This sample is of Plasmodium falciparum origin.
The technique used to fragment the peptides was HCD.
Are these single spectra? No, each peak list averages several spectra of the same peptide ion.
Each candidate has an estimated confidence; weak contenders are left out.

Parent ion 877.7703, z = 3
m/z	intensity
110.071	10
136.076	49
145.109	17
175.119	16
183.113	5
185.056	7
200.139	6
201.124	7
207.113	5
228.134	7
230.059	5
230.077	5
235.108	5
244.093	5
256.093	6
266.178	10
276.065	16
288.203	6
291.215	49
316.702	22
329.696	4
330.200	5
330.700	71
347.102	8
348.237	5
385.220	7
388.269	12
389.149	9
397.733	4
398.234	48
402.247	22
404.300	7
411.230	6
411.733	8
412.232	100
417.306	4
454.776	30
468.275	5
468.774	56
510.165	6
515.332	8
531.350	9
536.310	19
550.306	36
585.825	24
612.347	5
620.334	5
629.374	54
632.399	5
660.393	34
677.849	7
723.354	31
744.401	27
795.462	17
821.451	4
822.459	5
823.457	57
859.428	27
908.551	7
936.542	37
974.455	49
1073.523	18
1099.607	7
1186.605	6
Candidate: [iTRAQ4plex]-K[iTRAQ4plex]NEYIYAC[Carbamidomethyl]DLVDDDNINLR - 99%
Mods: an iTRAQ 4-plex tag on the N-terminus, an iTRAQ 4-plex tag on K1 and carbamidomethylation on C8
Chemical formula: C108[13C]6H179N29[15N]2O38S
Calculated monoisotopic mass: 2630.2890 Da
Share of listed intensity explained: 76%
Order not fixed by the main ion series: C8-D9
Peak identities:
136.08  Y immonium
145.11  cleaved tag
175.12  y1
200.14  internal-NI-CO
207.11  internal-YA-CO
228.13  internal-NI
230.08  internal-DN
235.11  internal-YA
244.09  internal-NE
266.18  b2²⁺
276.07  internal-C[Carbamidomethyl]D
288.20  y2
330.70  b3²⁺
347.10  internal-AC[Carbamidomethyl]D
385.22  y3-NH3
389.15  internal-C[Carbamidomethyl]DL
402.25  y3
412.23  b4²⁺
417.31  b1
468.77  b5²⁺
510.17  internal-YAC[Carbamidomethyl]D
515.33  y4
531.35  b2
550.31  b6²⁺
585.83  b7²⁺
612.35  y5-NH3
629.37  y5
632.40  a3
660.39  b3
723.35  b9²⁺
744.40  y6
795.46  a4
823.46  b4
859.43  y7
908.55  a5
936.54  b5
974.46  y8
1073.52  y9
1099.61  b6
1186.61  y10